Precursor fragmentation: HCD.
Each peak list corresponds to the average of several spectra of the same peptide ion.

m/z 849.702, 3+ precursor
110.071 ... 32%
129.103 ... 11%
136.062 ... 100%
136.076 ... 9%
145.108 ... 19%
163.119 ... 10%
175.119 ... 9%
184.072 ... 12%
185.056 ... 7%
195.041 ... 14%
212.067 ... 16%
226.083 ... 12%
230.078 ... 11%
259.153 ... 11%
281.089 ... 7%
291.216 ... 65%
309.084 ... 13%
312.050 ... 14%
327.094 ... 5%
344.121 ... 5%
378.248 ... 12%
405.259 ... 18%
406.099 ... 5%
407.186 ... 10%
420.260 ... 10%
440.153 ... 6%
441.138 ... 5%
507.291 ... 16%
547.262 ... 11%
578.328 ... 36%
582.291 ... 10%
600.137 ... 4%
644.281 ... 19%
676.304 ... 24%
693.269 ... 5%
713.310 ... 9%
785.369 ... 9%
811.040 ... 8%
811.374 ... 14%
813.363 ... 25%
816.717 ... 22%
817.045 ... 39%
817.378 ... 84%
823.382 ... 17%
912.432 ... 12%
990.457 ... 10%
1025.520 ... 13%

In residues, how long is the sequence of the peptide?
Peptide length = 19 residues.

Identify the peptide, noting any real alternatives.
(itraq4)-NSSNEHVLHHC(cam)NS(ph)NDASEK(itraq4) [almost certain]

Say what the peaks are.
110.071 H immonium | 145.108 whole tag | 230.078 internal ND | 259.153 b1 | 291.216 y1 | 407.186 b6^2 | 420.260 y2 | 507.291 y3 | 547.262 b4 | 578.328 y4 | 644.281 y10-H3PO4^2 | 676.304 b5 | 693.269 y10^2 | 785.369 a6 | 813.363 b6 | 817.045 p-H3PO4^3 | 817.378 p-H3PO4^3+i | 912.432 b7 | 990.457 y8-H3PO4 | 1025.520 b8

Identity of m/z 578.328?
Peak m/z 578.328 -> y4: the last 4 residues (ASEK), charge 1+.